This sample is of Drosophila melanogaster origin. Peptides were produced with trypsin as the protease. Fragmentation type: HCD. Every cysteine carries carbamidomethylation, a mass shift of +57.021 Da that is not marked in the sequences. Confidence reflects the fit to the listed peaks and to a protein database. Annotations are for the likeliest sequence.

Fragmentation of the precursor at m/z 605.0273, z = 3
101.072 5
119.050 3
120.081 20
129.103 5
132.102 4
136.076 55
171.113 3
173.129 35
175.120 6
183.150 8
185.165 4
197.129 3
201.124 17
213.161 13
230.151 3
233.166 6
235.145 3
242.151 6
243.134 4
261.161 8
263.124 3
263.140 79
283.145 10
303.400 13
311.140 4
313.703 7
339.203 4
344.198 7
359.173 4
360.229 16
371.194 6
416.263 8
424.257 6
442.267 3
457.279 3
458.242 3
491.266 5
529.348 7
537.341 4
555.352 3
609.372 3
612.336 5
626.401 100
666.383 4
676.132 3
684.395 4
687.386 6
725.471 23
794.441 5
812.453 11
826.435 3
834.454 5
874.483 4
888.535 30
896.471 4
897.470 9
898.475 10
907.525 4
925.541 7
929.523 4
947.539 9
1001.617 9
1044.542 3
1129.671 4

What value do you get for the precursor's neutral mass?
Evaluating 3 × (m/z − 1.00728) gives 1812.060 Da.

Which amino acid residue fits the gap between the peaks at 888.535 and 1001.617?
The observed gap, 113.082, agrees with the residue mass of leucine or isoleucine (L/I), 113.084.

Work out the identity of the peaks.
175.120 y1 +R | 416.263 y3 +QL | 529.348 y4 +I | 626.401 y5 +P | 313.703 y5^2+ | 725.471 y6 +V | 888.535 y7 +Y | 1001.617 y8 +L | 1129.671 y9 +Q | 201.124 b2 +TV | 442.267 b5 +LGA | 555.352 b6 +L | 684.395 b7 +E | 812.453 b8 +Q | 925.541 b9 +L | 609.372 y5-17 | 424.257 b5-18 | 537.341 b6-18 | 666.383 b7-18 | 794.441 b8-18 | 907.525 b9-18 | 173.129 a2 | 171.113 internal LG | 185.165 internal VL-28 | 197.129 internal VP | 213.161 internal VL | 235.145 internal YV-28 | 242.151 internal QL | 243.134 internal LE | 263.140 internal YV | 339.203 internal PIQ | 371.194 internal LEQ | 101.072 immonium Q | 136.076 immonium Y

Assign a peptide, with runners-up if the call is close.
TVLGALEQLYVPIQLR, 0.99

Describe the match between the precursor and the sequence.
Compared with the calculated m/z (605.0242), the error amounts to +5.0 ppm.